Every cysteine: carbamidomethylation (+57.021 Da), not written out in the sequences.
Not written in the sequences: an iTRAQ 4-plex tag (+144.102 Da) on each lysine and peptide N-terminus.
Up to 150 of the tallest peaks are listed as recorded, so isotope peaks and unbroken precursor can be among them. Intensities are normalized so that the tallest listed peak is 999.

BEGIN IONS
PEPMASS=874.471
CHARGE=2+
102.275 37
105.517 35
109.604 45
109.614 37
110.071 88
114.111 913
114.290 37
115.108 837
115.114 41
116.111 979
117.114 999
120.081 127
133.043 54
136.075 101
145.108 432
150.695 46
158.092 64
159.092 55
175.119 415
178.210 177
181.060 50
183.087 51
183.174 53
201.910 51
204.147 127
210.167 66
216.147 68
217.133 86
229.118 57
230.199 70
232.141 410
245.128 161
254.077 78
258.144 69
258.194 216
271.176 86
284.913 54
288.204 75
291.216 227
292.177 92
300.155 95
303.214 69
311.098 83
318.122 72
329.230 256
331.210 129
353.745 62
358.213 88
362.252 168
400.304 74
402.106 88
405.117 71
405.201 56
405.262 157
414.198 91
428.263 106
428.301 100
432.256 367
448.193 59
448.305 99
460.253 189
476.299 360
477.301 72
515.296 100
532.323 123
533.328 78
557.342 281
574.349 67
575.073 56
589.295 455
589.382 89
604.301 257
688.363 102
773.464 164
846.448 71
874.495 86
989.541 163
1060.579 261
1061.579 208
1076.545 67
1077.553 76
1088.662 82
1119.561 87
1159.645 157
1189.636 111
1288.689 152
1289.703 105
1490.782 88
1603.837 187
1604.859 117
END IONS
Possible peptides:
1) SVEEVASEIQPFLR (prob. 99%)
PTMs: only the fixed ones; Molecular formula: C75[13C]3H126N19[15N]O25; Calculated mass: 1746.9274 Da; Explained intensity: 60%; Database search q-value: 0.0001; Protein match: Desmoplakin (Dsp, E9Q557); Position in protein: 2012-2025; Residues whose order the peaks leave open: S7-E8, I9-Q10, P11-F12
Assigned peaks: [(114.111, "reporter"), (115.108, "reporter"), (115.114, "reporter"), (116.111, "reporter"), (117.114, "reporter"), (120.081, "imm(F)"), (145.108, "whole tag"), (158.092, "y1-NH3"), (175.119, "y1"), (204.147, "a1"), (232.141, "b1"), (258.144, "int VAS"), (271.176, "y2-NH3"), (288.204, "y2"), (300.155, "int EVA"), (303.214, "a2"), (331.210, "b2"), (358.213, "int PFL"), (432.256, "a3"), (460.253, "b3"), (515.296, "y4-NH3"), (532.323, "y4"), (533.328, "y4 M+1"), (589.295, "b4"), (688.363, "b5"), (773.464, "y6"), (989.541, "y8"), (1060.579, "y9"), (1061.579, "y9 M+1"), (1159.645, "y10"), (1288.689, "y11"), (1289.703, "y11 M+1")]

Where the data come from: Sampled organism(s): Mus musculus. Conditions of this sample: material: sperm; itraq mix: Cmtm4 knockout and wild type. Enzymatic digestion was performed using trypsin. Acquisition instrument: Q Exactive.